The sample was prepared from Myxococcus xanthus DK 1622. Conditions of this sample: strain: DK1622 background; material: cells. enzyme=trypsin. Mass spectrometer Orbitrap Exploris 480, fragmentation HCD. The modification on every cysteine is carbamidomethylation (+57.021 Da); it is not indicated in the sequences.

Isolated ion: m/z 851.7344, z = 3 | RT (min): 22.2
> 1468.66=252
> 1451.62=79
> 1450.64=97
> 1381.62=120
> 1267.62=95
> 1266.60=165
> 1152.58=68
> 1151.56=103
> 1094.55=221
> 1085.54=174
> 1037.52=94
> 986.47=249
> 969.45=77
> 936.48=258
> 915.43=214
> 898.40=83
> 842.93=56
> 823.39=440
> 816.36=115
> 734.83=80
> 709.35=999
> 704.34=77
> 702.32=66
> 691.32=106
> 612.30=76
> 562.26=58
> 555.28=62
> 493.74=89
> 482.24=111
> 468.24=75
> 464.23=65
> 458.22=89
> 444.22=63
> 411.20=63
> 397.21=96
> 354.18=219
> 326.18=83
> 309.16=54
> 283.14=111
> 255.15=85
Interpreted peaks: 397.21 is y3+, 468.24 is y4+, 555.28 is y5+, 612.30 is y6+, 709.35 is y7+, 823.39 is y8+, 936.48 is y9+, 1037.52 is y10+, 1094.55 is y11+, 1151.56 is y12+, 1266.60 is y13+, 1381.62 is y14+, 691.32 is y14++, 1468.66 is y15+, 734.83 is y15++, 283.14 is b4+, 354.18 is b5+, 411.20 is b6+, 482.24 is b7+, 702.32 is b9+, 816.36 is b10+, 915.43 is b11+, 986.47 is b12+, 1085.54 is b13+, 1450.64 is y15-H2O+, 1451.62 is y15-NH3+, 464.23 is b7-H2O+, 898.40 is b11-NH3+, 255.15 is a4+, 326.18 is a5+
Best match: GGPAAGAGYNVAVSDN[Deamidated]GGTLNPGSASYK
Estimated confidence: 98%
Other possibilities: nothing close
Monoisotopic mass: 2552.1779 Da | Precursor error: +1.3 ppm | Protein: Lipoprotein (MXAN_6652, Q1CXV4) | Residues: 77-104 | Precursor neutral mass: 2552.181 Da | Order not fixed by the main ion series: G1-A4, G8-Y9, S26-K28